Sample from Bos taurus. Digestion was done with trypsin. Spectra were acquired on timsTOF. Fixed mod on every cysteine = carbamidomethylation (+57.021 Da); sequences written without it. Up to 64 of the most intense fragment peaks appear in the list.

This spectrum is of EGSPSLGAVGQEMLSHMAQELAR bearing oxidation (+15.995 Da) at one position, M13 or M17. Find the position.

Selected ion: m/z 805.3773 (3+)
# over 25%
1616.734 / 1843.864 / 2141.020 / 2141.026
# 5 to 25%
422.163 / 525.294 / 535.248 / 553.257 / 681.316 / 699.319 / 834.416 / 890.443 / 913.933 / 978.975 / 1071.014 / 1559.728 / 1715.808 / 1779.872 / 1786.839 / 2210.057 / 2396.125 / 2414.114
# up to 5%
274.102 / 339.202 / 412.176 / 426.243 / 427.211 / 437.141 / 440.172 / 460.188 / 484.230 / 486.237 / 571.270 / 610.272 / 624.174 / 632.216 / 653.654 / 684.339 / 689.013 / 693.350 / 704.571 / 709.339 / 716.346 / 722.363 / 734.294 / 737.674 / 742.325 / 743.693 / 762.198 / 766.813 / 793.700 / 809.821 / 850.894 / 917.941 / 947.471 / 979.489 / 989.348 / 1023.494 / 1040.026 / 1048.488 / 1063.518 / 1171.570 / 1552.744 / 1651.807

A fit to y8²⁺ at 486.237, y7 at 834.416 and y10 at 1171.570 is obtained with M17 and not with M13. The modification lies on M17, hence EGSPSLGAVGQEMLSHM[+15.9949]AQELAR.

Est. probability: 99%
Matched peaks:
m/z 834.416: y7
m/z 486.237: y8²⁺ +H
m/z 1171.570: y10 +LS
m/z 716.346: y12²⁺ +EM
m/z 1559.728: y13 +Q
m/z 1616.734: y14 +G
m/z 1715.808: y15 +V
m/z 1786.839: y16 +A
m/z 1843.864: y17 +G
m/z 978.975: y18²⁺ +L
m/z 2141.026: y20 +PS
m/z 1071.014: y20²⁺
m/z 274.102: b3 +EGS
m/z 571.270: b6 +PSL
m/z 699.319: b8 +GA
m/z 684.339: y12-CH4SO²⁺
m/z 1552.744: y14-CH4SO
m/z 1651.807: y15-CH4SO
m/z 1779.872: y17-CH4SO
m/z 913.933: y17-NH3²⁺
m/z 2210.057: y21-H2O
m/z 440.172: b5-H2O
m/z 553.257: b6-H2O
m/z 610.272: b7-H2O
m/z 681.316: b8-H2O
m/z 2414.114: precursor